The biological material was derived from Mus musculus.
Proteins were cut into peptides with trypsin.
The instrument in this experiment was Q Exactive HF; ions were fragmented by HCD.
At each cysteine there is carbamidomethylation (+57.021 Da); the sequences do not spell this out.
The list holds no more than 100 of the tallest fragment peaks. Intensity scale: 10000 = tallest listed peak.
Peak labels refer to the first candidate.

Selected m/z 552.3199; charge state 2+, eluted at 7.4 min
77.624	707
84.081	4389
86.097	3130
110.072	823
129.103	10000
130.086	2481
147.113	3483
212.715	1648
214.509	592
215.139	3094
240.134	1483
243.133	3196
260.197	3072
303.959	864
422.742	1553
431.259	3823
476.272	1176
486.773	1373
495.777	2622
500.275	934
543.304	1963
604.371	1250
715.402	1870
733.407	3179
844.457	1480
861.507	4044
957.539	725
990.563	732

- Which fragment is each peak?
  147.113 y1 +K, 260.197 y2 +L, 476.272 y4 +SE, 604.371 y5 +K, 733.407 y6 +E, 861.507 y7 +K, 431.259 y7++, 990.563 y8 +E, 495.777 y8++, 243.133 b2 +LE, 500.275 b4 +KE, 715.402 b6 +KS, 844.457 b7 +E, 957.539 b8 +L, 129.103 y1-H2O, 130.086 y1-NH3, 422.742 y7-NH3++, 486.773 y8-H2O++, 215.139 a2, 543.304 prec-H2O++, 84.081 immonium K-NH3, 86.097 immonium L/I

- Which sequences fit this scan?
  1. LEKEKSELK (prob. 0.99)

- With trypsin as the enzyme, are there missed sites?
  Missed sites: 2, after K3 and K5.

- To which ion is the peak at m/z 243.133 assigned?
  The peak at m/z 243.133 is assigned to b2, which represents the first 2 residues (LE), charge 1+.